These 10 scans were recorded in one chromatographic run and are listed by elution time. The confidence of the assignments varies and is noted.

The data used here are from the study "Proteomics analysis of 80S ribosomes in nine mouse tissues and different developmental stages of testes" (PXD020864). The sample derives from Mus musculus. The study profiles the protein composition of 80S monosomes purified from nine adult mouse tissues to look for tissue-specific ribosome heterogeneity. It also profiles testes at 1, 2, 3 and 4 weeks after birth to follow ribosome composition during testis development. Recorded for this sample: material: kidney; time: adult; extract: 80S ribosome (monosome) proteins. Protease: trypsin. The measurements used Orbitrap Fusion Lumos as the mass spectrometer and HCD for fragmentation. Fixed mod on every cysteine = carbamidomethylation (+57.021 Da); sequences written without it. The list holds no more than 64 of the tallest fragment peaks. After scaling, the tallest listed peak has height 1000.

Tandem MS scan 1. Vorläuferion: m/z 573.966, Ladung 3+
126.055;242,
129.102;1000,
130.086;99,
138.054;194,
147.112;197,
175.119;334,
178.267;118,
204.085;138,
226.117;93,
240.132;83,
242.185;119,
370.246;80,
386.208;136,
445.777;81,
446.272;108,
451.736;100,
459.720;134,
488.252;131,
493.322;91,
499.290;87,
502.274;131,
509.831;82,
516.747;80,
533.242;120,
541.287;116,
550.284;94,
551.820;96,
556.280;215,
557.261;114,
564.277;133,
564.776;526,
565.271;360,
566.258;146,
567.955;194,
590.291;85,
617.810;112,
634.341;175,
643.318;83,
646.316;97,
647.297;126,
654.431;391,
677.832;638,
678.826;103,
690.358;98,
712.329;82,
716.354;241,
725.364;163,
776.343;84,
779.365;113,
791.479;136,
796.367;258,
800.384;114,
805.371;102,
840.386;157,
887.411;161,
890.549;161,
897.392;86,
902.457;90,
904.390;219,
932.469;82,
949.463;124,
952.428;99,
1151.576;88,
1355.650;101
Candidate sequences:
#1 AAQAHEDIIHGSGKTGK - 90%
Elemental formula: C72H118N24O25
Theoretical neutral mass: 1718.8700 Da
Precursor neutral mass: 1718.876 Da
Peak labels: 147.11 [y1]; 634.34 [y7]; 386.21 [y8++]; 499.29 [y10++]; 725.36 [y14++]; 550.28 [y16+++]; 949.46 [b9]; 129.10 [y1-H2O]; 130.09 [y1-NH3]; 716.35 [y14-H2O++]; 567.96 [precursor-H2O+++]

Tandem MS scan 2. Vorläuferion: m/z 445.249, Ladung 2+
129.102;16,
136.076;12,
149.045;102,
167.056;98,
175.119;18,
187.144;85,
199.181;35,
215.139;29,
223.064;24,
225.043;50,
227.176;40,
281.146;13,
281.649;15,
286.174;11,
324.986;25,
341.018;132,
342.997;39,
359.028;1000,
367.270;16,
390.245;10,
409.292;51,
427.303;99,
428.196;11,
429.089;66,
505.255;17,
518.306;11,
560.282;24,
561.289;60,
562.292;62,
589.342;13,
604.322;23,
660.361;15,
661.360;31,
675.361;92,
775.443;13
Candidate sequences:
#1 TLAVQAMR - 90%
Elemental formula: C37H68N12O11S
Theoretical neutral mass: 888.4851 Da
Precursor neutral mass: 888.483 Da
Peak labels: 175.12 [y1]; 505.26 [y4]; 604.32 [y5]; 675.36 [y6]; 215.14 [b2]; 286.17 [b3]; 187.14 [a2]

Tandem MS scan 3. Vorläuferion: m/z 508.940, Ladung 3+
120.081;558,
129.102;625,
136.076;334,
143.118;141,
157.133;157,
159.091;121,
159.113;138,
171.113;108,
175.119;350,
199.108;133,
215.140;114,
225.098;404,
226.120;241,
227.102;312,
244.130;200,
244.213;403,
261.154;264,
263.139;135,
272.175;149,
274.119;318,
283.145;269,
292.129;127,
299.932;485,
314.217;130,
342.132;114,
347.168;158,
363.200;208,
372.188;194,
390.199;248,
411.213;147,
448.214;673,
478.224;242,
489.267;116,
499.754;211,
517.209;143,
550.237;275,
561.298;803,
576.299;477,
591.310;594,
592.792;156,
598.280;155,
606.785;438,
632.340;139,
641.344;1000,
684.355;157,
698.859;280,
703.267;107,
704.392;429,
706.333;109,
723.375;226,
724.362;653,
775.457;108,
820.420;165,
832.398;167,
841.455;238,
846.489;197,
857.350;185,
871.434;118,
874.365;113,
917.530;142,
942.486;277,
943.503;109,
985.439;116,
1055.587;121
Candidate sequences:
#1 KDPEITHLIDSTR - 99%
Elemental formula: C65H109N19O23
Theoretical neutral mass: 1523.7944 Da
Precursor neutral mass: 1523.798 Da
Peak labels: 175.12 [y1]; 363.20 [y3]; 478.22 [y4]; 591.31 [y5]; 704.39 [y6]; 841.46 [y7]; 1055.59 [y9]; 641.34 [y11++]; 698.86 [y12++]; 244.13 [b2]; 684.36 [b6]; 411.21 [b7++]; 632.34 [y11-H2O++]; 226.12 [b2-H2O]; 227.10 [b2-NH3]; 342.13 [int. DPE]
Further peaks fit a co-eluting peptide: GSFYITGDR/2 at m/z 508.25, with 292.13 [b3]; 347.17 [y3]; 448.21 [y4]; 561.30 [y5]; 724.36 [y6]; 871.43 [y7]

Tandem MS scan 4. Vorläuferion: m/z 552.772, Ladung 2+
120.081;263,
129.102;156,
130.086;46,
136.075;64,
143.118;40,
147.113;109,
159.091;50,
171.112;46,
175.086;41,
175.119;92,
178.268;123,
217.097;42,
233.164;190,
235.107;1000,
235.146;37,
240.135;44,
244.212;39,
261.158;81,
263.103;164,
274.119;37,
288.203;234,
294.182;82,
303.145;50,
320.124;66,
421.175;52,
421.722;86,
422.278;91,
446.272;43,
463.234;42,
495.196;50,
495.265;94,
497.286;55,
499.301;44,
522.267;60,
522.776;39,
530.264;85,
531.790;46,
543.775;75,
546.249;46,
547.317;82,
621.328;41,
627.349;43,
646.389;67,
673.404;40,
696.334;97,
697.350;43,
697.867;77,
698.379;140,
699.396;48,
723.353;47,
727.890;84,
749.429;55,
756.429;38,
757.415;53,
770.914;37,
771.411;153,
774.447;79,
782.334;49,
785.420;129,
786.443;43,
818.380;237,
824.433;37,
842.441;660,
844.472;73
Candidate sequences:
#1 DFGSFEKFK - 99%
Elemental formula: C53H73N11O15
Theoretical neutral mass: 1103.5288 Da
Precursor neutral mass: 1103.529 Da
Peak labels: 147.11 [y1]; 294.18 [y2]; 422.28 [y3]; 785.42 [y6]; 842.44 [y7]; 421.72 [y7++]; 263.10 [b2]; 320.12 [b3]; 129.10 [y1-H2O]; 130.09 [y1-NH3]; 824.43 [y7-H2O]; 235.11 [a2]; 421.18 [int. GSFE]; 120.08 [imm F]

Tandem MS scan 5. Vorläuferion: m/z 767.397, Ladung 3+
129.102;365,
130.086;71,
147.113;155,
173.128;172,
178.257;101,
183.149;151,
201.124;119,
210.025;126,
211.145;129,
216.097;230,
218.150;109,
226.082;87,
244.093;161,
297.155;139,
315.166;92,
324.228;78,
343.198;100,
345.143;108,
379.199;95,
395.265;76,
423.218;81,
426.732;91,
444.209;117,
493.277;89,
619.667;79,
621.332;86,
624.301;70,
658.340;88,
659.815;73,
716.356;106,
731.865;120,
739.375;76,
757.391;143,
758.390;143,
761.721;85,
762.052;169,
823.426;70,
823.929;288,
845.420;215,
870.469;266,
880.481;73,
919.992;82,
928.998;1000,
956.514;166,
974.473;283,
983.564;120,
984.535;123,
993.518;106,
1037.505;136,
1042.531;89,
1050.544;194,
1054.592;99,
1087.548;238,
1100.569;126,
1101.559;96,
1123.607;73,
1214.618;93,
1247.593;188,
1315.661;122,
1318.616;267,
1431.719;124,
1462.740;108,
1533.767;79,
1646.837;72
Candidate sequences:
#1 VTNEPILAFSQGSPERDALQK - 99%
Elemental formula: C100H162N28O34
Theoretical neutral mass: 2299.1808 Da
Precursor neutral mass: 2299.169 Da
Peak labels: 147.11 [y1]; 956.51 [y8]; 1100.57 [y10]; 1315.66 [y12]; 658.34 [y12++]; 1462.74 [y13]; 731.87 [y13++]; 1533.77 [y14]; 1646.84 [y15]; 823.93 [y15++]; 929.00 [y17++]; 993.52 [y18++]; 1050.54 [y19++]; 201.12 [b2]; 315.17 [b3]; 444.21 [b4]; 129.10 [y1-H2O]; 130.09 [y1-NH3]; 758.39 [y14-H2O++]; 919.99 [y17-H2O++]; 297.16 [b3-H2O]; 173.13 [a2]; 761.72 [precursor-NH3+++]; 183.15 [int. PI-CO]; 211.15 [int. PI]; 216.10 [int. TN]; 226.08 [int. NE-H2O]; 244.09 [int. NE]; 324.23 [int. PIL]; 345.14 [int. TNE]; 395.27 [int. PILA]; 762.05 [precursor-NH3+++ iso1]

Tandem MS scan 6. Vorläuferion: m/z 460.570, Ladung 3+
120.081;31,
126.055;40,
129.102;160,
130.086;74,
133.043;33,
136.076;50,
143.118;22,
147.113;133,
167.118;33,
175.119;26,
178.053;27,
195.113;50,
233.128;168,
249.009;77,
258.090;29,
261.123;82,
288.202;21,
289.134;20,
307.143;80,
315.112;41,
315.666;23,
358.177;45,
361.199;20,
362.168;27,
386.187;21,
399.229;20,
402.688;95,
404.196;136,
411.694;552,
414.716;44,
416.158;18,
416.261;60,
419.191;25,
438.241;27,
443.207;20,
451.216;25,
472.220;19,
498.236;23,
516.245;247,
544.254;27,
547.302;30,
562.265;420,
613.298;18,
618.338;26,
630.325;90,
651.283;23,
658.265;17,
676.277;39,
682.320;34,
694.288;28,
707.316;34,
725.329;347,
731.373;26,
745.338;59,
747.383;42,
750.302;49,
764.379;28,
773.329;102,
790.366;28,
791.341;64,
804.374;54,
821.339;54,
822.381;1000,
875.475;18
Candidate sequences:
#1 EDFIKEAMQIR - 90%
Elemental formula: C60H98N16O19S
Theoretical neutral mass: 1378.6915 Da
Precursor neutral mass: 1378.688 Da
Peak labels: 175.12 [y1]; 288.20 [y2]; 416.26 [y3]; 547.30 [y4]; 618.34 [y5]; 747.38 [y6]; 875.48 [y7]; 438.24 [y7++]; 745.34 [b6-NH3]; 120.08 [imm F]

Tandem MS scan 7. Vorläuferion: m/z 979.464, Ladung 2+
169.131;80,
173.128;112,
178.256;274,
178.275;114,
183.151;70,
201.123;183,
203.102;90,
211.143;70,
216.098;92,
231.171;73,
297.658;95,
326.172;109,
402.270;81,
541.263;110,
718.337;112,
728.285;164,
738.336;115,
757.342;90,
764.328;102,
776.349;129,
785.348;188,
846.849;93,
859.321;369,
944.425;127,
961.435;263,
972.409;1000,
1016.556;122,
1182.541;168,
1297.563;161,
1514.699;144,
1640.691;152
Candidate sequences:
#1 TEDSSAHMLPLDSQGASLV - 90%
Elemental formula: C81H132N22O32S
Theoretical neutral mass: 1956.9099 Da
Precursor neutral mass: 1956.913 Da
Peak labels: 231.17 [y2]; 728.29 [b7]; 859.32 [b8]; 972.41 [b9]; 1182.54 [b11]; 1297.56 [b12]; 785.35 [b15++]; 1640.69 [b16]; 776.35 [b15-H2O++]; 203.10 [a2]; 173.13 [int. SL-CO]; 201.12 [int. SL]; 211.14 [int. LP]; 216.10 [int. SQ]; 326.17 [int. PLD]; 541.26 [int. PLDSQ]

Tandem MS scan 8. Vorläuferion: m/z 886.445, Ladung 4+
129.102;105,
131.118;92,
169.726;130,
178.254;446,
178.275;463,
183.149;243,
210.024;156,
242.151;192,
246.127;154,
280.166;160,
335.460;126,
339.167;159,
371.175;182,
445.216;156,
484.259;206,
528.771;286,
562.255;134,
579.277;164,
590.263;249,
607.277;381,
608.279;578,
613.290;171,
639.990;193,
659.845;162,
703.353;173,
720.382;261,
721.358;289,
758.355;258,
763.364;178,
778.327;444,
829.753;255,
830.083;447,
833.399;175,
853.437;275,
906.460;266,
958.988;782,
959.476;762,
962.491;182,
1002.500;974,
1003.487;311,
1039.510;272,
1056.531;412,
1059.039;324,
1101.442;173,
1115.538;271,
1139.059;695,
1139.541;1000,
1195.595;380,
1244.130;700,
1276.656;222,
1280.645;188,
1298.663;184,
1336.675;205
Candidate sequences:
#1 TTIQGQEINAPICISPTAFHSIAWADGEKSTAK - 90%
Elemental formula: C155H244N42O51S
Theoretical neutral mass: 3541.7511 Da
Precursor neutral mass: 3541.751 Da
Peak labels: 720.38 [y7]; 906.46 [y9]; 1276.66 [y12]; 958.99 [y18++]; 1002.50 [y19++]; 1059.04 [y20++]; 1139.06 [y21++]; 1195.60 [y22++]; 1244.13 [y23++]; 829.75 [y23+++]; 853.44 [y24+++]; 1336.68 [y25++]; 758.36 [b7]; 1056.53 [b10]; 129.10 [y1-H2O]; 703.35 [y7-NH3]; 445.22 [y9-NH3++]; 1039.51 [b10-NH3]; 242.15 [int. IQ]; 371.18 [int. PIC]; 484.26 [int. PICI]; 830.08 [y23+++ iso1]

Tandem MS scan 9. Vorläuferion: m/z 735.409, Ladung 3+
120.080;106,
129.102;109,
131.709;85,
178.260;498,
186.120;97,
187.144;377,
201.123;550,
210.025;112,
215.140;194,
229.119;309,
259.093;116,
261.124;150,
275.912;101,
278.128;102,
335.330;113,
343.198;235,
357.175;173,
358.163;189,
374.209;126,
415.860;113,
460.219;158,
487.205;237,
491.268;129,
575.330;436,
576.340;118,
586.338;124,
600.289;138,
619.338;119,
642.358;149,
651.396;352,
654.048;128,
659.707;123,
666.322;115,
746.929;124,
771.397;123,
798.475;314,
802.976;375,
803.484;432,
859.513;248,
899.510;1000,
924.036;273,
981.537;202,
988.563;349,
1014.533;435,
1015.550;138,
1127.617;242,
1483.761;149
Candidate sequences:
#1 DIEEIIDELKAGKVPKPGPR - 90%
Elemental formula: C98H166N26O31
Theoretical neutral mass: 2203.2212 Da
Precursor neutral mass: 2203.205 Da
Peak labels: 651.40 [y6]; 802.98 [y15++]; 859.51 [y16++]; 924.04 [y17++]; 988.56 [y18++]; 229.12 [b2]; 358.16 [b3]; 487.21 [b4]; 600.29 [b5]; 1015.55 [b19++]; 201.12 [a2]; 803.48 [y15++ iso1]

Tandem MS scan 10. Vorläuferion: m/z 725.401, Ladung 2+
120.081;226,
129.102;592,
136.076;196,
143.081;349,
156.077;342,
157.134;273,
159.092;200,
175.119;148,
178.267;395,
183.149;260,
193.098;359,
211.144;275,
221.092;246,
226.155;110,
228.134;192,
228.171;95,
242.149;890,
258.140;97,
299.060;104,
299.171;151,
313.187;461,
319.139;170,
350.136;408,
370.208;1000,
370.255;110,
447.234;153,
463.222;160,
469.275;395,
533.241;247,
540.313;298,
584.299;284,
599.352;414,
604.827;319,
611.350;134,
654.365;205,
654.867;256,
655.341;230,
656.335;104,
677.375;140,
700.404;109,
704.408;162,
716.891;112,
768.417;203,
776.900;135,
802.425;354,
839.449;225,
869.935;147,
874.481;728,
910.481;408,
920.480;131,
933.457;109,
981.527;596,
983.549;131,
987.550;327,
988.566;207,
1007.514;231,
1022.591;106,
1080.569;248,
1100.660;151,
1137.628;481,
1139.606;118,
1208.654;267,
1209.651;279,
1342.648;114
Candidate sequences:
#1 LQQVSRPTFFAR - 80%
Precursor neutral mass: 1448.787 Da
Peak labels: 175.12 [y1]; 981.53 [y8]; 1208.65 [y10]; 604.83 [y10++]; 242.15 [b2]; 370.21 [b3]; 469.28 [b4]; 716.89 [precursor-NH3++]; 120.08 [imm F]; 1209.65 [y10 iso1]
Further peaks fit a co-eluting peptide: VKPIWPIGMFSGYVDNPKK/3 at m/z 726.06, with 228.17 [b2]; 920.48 [y8]; 1007.51 [y9]; 1022.59 [b9]; 1342.65 [y12]